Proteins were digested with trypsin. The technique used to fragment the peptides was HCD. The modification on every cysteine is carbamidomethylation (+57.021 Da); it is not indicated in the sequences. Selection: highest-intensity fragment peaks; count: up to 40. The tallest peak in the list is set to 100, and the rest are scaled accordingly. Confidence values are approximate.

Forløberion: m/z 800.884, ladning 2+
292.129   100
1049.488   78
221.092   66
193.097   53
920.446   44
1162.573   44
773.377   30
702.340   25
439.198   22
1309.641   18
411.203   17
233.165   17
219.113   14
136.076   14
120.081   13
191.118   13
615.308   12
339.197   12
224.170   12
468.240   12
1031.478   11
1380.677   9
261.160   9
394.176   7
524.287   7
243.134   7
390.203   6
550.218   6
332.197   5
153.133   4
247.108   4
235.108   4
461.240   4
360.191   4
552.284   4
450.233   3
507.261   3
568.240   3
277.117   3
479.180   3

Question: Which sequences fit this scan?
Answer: GYAFIEFASFEDAK[Label:13C(6)]
Conf.: confident
Alternative assignments: none close

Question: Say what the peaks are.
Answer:
153.13 y1
224.17 y2
339.20 y3
468.24 y4
615.31 y5
702.34 y6
773.38 y7
920.45 y8
1049.49 y9
1162.57 y10
1309.64 y11
1380.68 y12
221.09 b2
292.13 b3
439.20 b4
552.28 b5
450.23 y4-H2O
1031.48 y9-H2O
193.10 a2
411.20 a4
524.29 a5
191.12 AF-CO internal
219.11 AF internal
233.17 FI-CO internal
235.11 YA internal
243.13 IE internal
261.16 FI internal
277.12 EF internal
332.20 AFI internal
390.20 FIE internal
461.24 AFIE internal
479.18 SFED internal
120.08 immonium F
136.08 immonium Y

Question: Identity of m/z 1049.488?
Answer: m/z 1049.488: y9, the last 9 residues (EFASFEDAK), charge 1+.

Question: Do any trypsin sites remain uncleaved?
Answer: It has none.

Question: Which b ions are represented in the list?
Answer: b2, b3, b4 and b5.

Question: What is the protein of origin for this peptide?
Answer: Nucleolin (NCL, P19338), residues 524 to 537.